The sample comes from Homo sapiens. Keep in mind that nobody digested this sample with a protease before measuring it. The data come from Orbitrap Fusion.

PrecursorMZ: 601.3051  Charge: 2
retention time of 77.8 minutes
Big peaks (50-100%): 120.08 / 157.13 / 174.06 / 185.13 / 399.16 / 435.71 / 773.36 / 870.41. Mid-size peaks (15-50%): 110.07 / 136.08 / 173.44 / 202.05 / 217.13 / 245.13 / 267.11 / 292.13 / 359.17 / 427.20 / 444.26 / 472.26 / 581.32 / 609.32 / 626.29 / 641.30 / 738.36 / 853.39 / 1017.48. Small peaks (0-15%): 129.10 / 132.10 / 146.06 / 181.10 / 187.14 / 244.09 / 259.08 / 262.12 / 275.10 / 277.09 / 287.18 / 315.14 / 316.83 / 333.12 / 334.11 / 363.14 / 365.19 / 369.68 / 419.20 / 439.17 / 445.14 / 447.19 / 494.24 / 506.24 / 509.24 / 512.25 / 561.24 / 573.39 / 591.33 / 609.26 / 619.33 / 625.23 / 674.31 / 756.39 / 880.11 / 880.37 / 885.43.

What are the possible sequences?
AIFPFNIHEN [99%]

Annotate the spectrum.
399.16 = y3 | 626.29 = y5 | 773.36 = y6 | 870.41 = y7 | 435.71 = y7++ | 1017.48 = y8 | 509.24 = y8++ | 185.13 = b2 | 244.09 = y2-H2O | 494.24 = y4-H2O | 609.26 = y5-NH3 | 853.39 = y7-NH3 | 427.20 = y7-NH3++ | 157.13 = a2 | 217.13 = internal-FP-CO | 245.13 = internal-FP | 262.12 = internal-FN | 267.11 = internal-HE | 359.17 = internal-PFN | 365.19 = internal-NIH | 472.26 = internal-PFNI | 506.24 = internal-FPFN | 609.32 = internal-PFNIH | 738.36 = internal-PFNIHE | 110.07 = imm H | 120.08 = imm F

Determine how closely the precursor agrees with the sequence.
The calculated value is m/z 601.3037, and the resulting error is +2.4 ppm.

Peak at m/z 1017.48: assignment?
Ion: y8. m/z: 1017.48. Corresponds to the last 8 residues (FPFNIHEN), charge 1+.